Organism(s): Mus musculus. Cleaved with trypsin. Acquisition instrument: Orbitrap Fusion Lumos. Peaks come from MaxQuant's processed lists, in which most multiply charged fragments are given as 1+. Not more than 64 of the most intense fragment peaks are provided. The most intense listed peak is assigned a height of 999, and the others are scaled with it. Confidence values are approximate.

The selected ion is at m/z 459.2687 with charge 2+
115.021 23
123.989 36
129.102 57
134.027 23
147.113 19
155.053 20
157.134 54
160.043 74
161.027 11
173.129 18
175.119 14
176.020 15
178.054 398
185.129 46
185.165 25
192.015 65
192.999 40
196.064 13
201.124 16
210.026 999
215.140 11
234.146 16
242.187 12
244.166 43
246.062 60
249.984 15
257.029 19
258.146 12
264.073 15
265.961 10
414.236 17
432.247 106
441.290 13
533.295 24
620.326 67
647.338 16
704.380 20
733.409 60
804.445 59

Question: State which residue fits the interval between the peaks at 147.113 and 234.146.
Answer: The step is 87.033; serine (S) has residue mass 87.032 and matches it.

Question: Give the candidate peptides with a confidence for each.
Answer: IAISTPTSK
P(correct): 99%

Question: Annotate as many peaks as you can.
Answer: y1-H2O = 129.102 | y1 = 147.113 | a2 = 157.134 | b2 = 185.129 | y2 = 234.146 | y5-H2O++ = 258.146 | y4-H2O = 414.236 | y4 = 432.247 | y5 = 533.295 | y6 = 620.326 | y7 = 733.409 | y8 = 804.445

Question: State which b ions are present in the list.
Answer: b2.

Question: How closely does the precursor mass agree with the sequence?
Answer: Calculated m/z: 459.2687; error: -0.1 ppm.

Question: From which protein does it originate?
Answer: Inner centromere protein (Incenp, Q9WU62), residues 384 to 392.